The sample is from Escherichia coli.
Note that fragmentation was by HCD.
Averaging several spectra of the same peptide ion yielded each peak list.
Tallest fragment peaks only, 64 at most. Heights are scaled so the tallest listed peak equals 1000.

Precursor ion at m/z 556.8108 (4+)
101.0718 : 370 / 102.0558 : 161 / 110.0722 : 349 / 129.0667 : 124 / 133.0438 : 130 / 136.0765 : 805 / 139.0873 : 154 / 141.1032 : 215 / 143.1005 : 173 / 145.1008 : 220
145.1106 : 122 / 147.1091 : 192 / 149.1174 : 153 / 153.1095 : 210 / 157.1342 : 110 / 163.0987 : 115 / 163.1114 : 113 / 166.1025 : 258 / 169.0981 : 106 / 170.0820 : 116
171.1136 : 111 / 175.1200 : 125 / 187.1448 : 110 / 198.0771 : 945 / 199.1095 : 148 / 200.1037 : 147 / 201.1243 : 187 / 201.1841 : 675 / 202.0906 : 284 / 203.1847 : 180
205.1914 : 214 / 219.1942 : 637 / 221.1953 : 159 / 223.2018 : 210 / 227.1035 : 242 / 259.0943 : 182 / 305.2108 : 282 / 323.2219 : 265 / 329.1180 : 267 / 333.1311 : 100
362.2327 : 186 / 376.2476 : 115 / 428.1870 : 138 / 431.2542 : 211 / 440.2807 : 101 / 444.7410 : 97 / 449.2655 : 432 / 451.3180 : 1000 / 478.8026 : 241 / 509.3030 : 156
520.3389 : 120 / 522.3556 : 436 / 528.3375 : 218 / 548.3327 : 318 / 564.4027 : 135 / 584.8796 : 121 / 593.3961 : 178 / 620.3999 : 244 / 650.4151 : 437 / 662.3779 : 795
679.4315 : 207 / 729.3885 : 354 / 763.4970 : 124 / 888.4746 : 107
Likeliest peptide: (+304.21)-GSVNPEC(+57.02)TLAQLGAAK(+304.21), confident
Theoretical neutral mass: 2223.2143 Da | Cleavages seen: 10 of 15 | Protein match: Isocitrate lyase (aceA, P0A9G6) | Position in protein: 37-52 | Residues the ladder does not order: P5-E6, C7-Q11
Matched peaks: 101.0718: imm Q; 102.0558: imm E; 133.0438: imm C(cam); 200.1037: int GAA; 305.2108: whole tag; 362.2327: b1; 431.2542: b2-H2O; 444.7410: y14 4+; 449.2655: b2; 451.3180: y1; 520.3389: a3; 522.3556: y2; 548.3327: b3; 593.3961: y3; 650.4151: y4; 662.3779: b4; 763.4970: y5; 888.4746: b6